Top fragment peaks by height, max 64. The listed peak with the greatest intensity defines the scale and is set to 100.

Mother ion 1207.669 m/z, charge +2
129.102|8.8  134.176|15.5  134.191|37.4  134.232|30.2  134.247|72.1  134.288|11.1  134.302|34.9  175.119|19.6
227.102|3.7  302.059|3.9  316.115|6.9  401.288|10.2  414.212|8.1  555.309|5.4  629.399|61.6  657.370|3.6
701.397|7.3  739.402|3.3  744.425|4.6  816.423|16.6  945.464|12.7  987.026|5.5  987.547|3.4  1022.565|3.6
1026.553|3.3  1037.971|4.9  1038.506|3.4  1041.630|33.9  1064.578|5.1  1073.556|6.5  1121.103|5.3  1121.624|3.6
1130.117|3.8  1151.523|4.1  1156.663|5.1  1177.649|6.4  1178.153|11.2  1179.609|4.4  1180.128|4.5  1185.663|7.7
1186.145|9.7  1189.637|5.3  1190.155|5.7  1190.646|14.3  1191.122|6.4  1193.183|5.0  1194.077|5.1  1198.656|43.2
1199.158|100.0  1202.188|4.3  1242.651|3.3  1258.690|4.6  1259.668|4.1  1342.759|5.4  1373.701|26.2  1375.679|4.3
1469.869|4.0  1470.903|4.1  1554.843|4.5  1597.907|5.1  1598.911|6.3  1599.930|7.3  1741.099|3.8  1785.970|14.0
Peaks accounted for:
175.12,y1
401.29,y3
629.40,y5
744.43,y6
1041.63,y9
1156.66,y10
1469.87,y13
1598.91,y14
701.40,b7
816.42,b8
945.46,b9
1073.56,b10
1373.70,b13
1198.66,precursor-H2O(2+)
1199.16,precursor-NH3(2+)
Assignment: GTLSSVRDEKGKDILADVELLR
Assignment confidence: good, 90%
Elemental formula: C103H180N30O36; Monoisotopic mass: 2413.3177 Da; Matched intensity: 45%; Taxon: Akkermansia muciniphila

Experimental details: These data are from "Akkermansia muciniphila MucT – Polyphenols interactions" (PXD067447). The sample was taken from Akkermansia muciniphila ATCC BAA-835. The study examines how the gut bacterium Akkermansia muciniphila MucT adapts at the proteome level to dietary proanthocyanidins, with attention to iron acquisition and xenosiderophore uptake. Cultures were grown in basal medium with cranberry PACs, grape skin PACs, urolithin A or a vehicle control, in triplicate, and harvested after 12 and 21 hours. Protease for the digest: trypsin. Fragmentation was carried out by HCD, with Orbitrap Exploris 480 as the instrument.